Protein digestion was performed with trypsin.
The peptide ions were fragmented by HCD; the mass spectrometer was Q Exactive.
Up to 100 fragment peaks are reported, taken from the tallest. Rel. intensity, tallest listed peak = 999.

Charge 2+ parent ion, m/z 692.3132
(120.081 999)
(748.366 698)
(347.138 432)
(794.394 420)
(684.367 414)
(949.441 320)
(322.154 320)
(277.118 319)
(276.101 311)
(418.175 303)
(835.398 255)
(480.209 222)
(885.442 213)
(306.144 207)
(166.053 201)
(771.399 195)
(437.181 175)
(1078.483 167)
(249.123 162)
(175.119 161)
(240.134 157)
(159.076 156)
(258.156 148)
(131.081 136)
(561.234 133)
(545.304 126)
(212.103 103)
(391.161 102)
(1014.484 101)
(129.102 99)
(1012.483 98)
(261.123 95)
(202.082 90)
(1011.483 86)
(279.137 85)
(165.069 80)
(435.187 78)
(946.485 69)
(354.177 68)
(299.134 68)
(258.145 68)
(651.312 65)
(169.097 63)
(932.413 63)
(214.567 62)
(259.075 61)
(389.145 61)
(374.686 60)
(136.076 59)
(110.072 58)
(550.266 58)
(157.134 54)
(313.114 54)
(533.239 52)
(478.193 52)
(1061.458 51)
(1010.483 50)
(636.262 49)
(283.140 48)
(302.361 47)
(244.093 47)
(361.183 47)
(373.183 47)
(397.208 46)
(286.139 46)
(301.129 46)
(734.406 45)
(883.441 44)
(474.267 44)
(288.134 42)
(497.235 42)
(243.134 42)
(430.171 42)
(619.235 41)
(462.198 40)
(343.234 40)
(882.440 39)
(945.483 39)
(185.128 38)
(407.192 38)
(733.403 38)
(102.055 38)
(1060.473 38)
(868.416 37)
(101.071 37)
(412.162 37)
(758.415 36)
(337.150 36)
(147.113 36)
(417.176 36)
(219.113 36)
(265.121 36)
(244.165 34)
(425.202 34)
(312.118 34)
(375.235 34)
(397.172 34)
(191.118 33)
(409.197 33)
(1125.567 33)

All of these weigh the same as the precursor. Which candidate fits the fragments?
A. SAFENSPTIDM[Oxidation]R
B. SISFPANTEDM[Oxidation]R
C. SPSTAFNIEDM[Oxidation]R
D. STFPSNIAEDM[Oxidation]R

A; SAFENSPTIDM[Oxidation]R. Matching b and y ions: 14 for A, 4 for B, 4 for C and 3 for D.

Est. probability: 99%
Fragment ions: 102.06 is imm. E, 120.08 is imm. F, 131.08 is a2, 159.08 is b2, 175.12 is y1, 258.16 is y2-CH4SO, 286.14 is int SPT, 288.13 is b3-H2O, 299.13 is int NSP, 306.14 is b3, 322.15 is y2, 373.18 is y3-CH4SO, 374.69 is y6²⁺, 391.16 is int FEN, 407.19 is a4, 409.20 is y7-H2O²⁺, 417.18 is b4-H2O, 435.19 is b4, 437.18 is y3, 462.20 is int AFEN, 478.19 is int FENS, 533.24 is y4-NH3, 550.27 is y4, 619.24 is b6-NH3, 636.26 is b6, 651.31 is y5, 684.37 is y6-CH4SO, 748.37 is y6, 771.40 is y7-CH4SO, 835.40 is y7, 885.44 is y8-CH4SO, 932.41 is y8-NH3, 949.44 is y8, 1014.48 is y9-CH4SO, 1060.47 is y9-H2O, 1061.46 is y9-NH3, 1078.48 is y9